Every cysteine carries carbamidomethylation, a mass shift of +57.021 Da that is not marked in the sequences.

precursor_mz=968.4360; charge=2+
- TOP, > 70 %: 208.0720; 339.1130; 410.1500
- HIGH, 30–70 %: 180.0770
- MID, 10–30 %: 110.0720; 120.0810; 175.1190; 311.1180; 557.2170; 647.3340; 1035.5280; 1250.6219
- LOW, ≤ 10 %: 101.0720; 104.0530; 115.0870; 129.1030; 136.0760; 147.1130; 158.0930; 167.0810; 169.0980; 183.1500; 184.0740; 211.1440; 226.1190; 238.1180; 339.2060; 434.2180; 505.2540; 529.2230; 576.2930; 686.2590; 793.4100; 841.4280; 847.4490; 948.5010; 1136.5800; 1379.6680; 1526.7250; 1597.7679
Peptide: not identified
Neutral mass: 1934.857 Da

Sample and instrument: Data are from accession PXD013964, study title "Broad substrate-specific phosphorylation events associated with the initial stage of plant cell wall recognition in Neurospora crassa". The analysed material came from Neurospora crassa. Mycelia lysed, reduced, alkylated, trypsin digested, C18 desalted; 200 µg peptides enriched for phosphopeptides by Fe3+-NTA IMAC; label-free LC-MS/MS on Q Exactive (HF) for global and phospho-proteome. Digestion of the proteins employed trypsin.